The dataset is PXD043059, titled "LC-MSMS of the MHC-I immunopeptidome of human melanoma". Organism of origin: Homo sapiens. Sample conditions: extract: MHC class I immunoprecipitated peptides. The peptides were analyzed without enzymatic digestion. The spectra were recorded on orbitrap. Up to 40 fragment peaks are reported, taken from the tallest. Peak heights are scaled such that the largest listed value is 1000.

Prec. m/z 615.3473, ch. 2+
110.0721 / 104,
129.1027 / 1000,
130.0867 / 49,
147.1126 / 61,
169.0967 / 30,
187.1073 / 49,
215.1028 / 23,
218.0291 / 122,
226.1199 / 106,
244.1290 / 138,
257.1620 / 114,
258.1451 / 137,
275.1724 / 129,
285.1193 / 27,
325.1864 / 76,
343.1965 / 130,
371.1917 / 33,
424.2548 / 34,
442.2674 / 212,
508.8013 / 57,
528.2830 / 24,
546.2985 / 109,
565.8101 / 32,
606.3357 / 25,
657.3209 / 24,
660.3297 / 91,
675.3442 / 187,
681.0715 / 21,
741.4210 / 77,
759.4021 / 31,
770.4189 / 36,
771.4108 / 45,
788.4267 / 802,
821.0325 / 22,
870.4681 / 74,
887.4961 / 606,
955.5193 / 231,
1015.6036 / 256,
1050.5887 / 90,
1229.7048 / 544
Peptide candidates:
- VDKVLERDQK, probability 99%
PTMs: none
Chemical formula: C52H92N16O18
Theoretical neutral mass: 1228.6776 Da
Mass error: +2.0 ppm
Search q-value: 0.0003
Precursor neutral mass: 1228.680 Da
Annotated peaks: y1 at 147.1126, y2 at 275.1724, y4 at 546.2985, y5 at 675.3442, y6 at 788.4267, y7 at 887.4961, y8 at 1015.6036, y9 2+ at 565.8101, b2 at 215.1028, b3 at 343.1965, b4 at 442.2674, b8 at 955.5193, y1-H2O at 129.1027, y1-NH3 at 130.0867, y2-H2O at 257.1620, y2-NH3 at 258.1451, y4-H2O at 528.2830, y6-H2O at 770.4189, y6-NH3 at 771.4108, y7-NH3 at 870.4681, b3-H2O at 325.1864, b4-H2O at 424.2548, a2 at 187.1073, precursor-H2O 2+ at 606.3357, internal DK at 244.1290